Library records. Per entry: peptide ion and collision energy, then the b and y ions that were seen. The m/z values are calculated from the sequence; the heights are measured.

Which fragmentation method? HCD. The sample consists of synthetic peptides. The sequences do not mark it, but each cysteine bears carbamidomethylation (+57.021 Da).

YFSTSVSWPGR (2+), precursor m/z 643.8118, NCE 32
175.1190 -> I=8 [y1]
232.1404 -> I=3 [y2]
311.1390 -> I=30 [b2]
329.1932 -> I=43 [y3]
398.1711 -> I=7 [b3]
499.2187 -> I=1 [b4]
515.2725 -> I=17 [y4]
562.2802 -> I=1 [y10^2+]
602.3045 -> I=57 [y5]
701.3729 -> I=23 [y6]
788.4050 -> I=36 [y7]
889.4526 -> I=26 [y8]
976.4847 -> I=100 [y9]
1123.5531 -> I=9 [y10]

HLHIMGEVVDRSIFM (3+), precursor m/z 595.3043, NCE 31
150.0583 -> I=100 [y1]
251.1503 -> I=35 [b2]
297.1267 -> I=34 [y2]
316.6705 -> I=5 [b5^2+]
345.1812 -> I=10 [b6^2+]
388.2092 -> I=21 [b3]
409.7025 -> I=41 [b7^2+]
410.2108 -> I=16 [y3]
459.2367 -> I=21 [b8^2+]
501.2932 -> I=25 [b4]
632.3337 -> I=7 [b5]
644.3350 -> I=3 [b11^2+]
653.3439 -> I=5 [y5]
687.8510 -> I=29 [b12^2+]
689.3552 -> I=7 [b6]
744.3930 -> I=41 [b13^2+]
768.3709 -> I=30 [y6]
817.9272 -> I=16 [b14^2+]
818.3978 -> I=37 [b7]
867.4393 -> I=43 [y7]
917.4662 -> I=8 [b8]
966.5077 -> I=12 [y8]
1095.5503 -> I=2 [y9]
1152.5718 -> I=13 [y10]

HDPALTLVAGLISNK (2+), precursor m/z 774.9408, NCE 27
147.1128 -> I=2 [y1]
253.0931 -> I=100 [b2]
261.1557 -> I=4 [y2]
348.1878 -> I=8 [y3]
421.1830 -> I=3 [b4]
424.2372 -> I=1 [b8^2+]
459.7558 -> I=1 [b9^2+]
461.2718 -> I=4 [y4]
488.2665 -> I=3 [b10^2+]
534.2671 -> I=7 [b5]
544.8086 -> I=1 [b11^2+]
574.3559 -> I=1 [y5]
601.3506 -> I=1 [b12^2+]
631.3774 -> I=7 [y6]
635.3148 -> I=2 [b6]
644.8666 -> I=1 [b13^2+]
648.8979 -> I=7 [y13^2+]
702.4145 -> I=9 [y7]
706.4114 -> I=2 [y14^2+]
748.3988 -> I=4 [b7]
801.4828 -> I=8 [y8]
847.4672 -> I=5 [b8]
914.5670 -> I=6 [y9]
918.5043 -> I=4 [b9]
975.5258 -> I=3 [b10]
1015.6146 -> I=12 [y10]
1088.6099 -> I=5 [b11]
1128.6987 -> I=4 [y11]
1199.7358 -> I=2 [y12]
1201.6940 -> I=5 [b12]
1288.7260 -> I=2 [b13]
1296.7886 -> I=92 [y13]
1402.7689 -> I=1 [b14]
1411.8156 -> I=7 [y14]

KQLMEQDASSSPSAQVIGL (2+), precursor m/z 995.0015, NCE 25
189.1234 -> I=4 [y2]
257.1608 -> I=3 [b2]
302.2074 -> I=13 [y3]
370.2449 -> I=3 [b3]
401.2758 -> I=7 [y4]
501.2854 -> I=7 [b4]
529.3344 -> I=6 [y5]
630.3279 -> I=7 [b5]
695.3194 -> I=5 [b13^2+]
730.8380 -> I=11 [b14^2+]
758.3865 -> I=9 [b6]
784.4564 -> I=23 [y8]
794.8672 -> I=77 [b15^2+]
844.4014 -> I=100 [b16^2+]
871.4883 -> I=6 [y9]
873.4135 -> I=11 [b7]
900.9435 -> I=29 [b17^2+]
929.4542 -> I=13 [b18^2+]
944.4506 -> I=18 [b8]
1031.4827 -> I=13 [b9]
1118.5146 -> I=15 [b10]
1205.5466 -> I=36 [b11]
1460.6686 -> I=7 [b14]
1687.7955 -> I=3 [b16]

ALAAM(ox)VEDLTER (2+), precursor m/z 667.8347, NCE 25
175.1190 -> I=53 [y1]
185.1284 -> I=79 [b2]
256.1656 -> I=76 [b3]
327.2027 -> I=44 [b4]
504.7370 -> I=45 [y8^2+]
518.2933 -> I=36 [y4]
575.7740 -> I=60 [y10^2+]
762.3629 -> I=90 [y6]
861.4312 -> I=75 [y7]
930.4601 -> I=36 [b9]
1008.4666 -> I=100 [y8]
1079.5038 -> I=67 [y9]
1150.5409 -> I=56 [y10]

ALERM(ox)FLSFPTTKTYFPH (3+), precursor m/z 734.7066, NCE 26
156.0768 -> I=100 [y1]
253.1295 -> I=74 [y2]
400.1979 -> I=8 [y3]
439.2336 -> I=8 [b7^2+]
447.2294 -> I=5 [y7^2+]
482.7497 -> I=10 [b8^2+]
546.2797 -> I=83 [y9^2+]
619.8138 -> I=15 [y10^2+]
663.3299 -> I=9 [y11^2+]
664.3090 -> I=15 [y5]
764.3760 -> I=10 [b6]
792.4039 -> I=13 [y6]
820.4293 -> I=8 [b14^2+]
877.4600 -> I=16 [b7]
893.4516 -> I=14 [y7]
901.9609 -> I=8 [b15^2+]
964.4921 -> I=24 [b8]
975.4951 -> I=27 [b16^2+]
994.4993 -> I=13 [y8]
1024.0215 -> I=10 [b17^2+]
1091.5520 -> I=45 [y9]
1111.5604 -> I=59 [b9]